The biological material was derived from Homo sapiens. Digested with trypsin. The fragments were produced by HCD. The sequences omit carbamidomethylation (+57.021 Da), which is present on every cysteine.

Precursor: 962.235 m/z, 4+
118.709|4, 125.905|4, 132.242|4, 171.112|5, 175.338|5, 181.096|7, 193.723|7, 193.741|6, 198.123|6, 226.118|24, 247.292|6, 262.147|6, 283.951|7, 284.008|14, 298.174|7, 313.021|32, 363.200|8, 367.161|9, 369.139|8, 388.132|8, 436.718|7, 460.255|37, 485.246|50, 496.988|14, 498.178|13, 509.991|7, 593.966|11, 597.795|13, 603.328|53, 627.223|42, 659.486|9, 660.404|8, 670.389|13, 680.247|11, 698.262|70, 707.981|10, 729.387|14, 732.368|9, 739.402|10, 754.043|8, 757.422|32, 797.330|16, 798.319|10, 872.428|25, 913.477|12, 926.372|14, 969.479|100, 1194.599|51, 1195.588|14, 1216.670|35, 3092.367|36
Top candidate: [Gln->pyro-Glu]-QQEEEAVELQPPPPAPLSPPPPAPTAPQPPGDPLMSR
Match confidence: good
Modifications: cyclisation to pyroglutamate on the N-terminus | Chemical formula: C172H265N43O55S | Monoisotopic mass: 3844.8982 Da | Intensity explained: 64% | Bond coverage: 12 of 36 | Source protein: Phostensin (PPP1R18, Q6NYC8) | Location: 415-451 | Protein's organism: Homo sapiens | Observed mass: 3844.911 Da
Ion assignments:
mz,ion
262.147,y2
603.328,y5
872.428,y8
436.718,y8 2+
969.479,y9
485.246,y9 2+
1194.599,y11
597.795,y11 2+
732.368,y14 2+
369.139,b3
498.178,b4
627.223,b5
698.262,b6
797.330,b7
926.372,b8
680.247,b6-H2O
171.112,int AV
198.123,int QP-CO
226.118,int QP
298.174,int PLS
363.200,int PPPA
367.161,int PPGD
388.132,int EEE
460.255,int PPPPA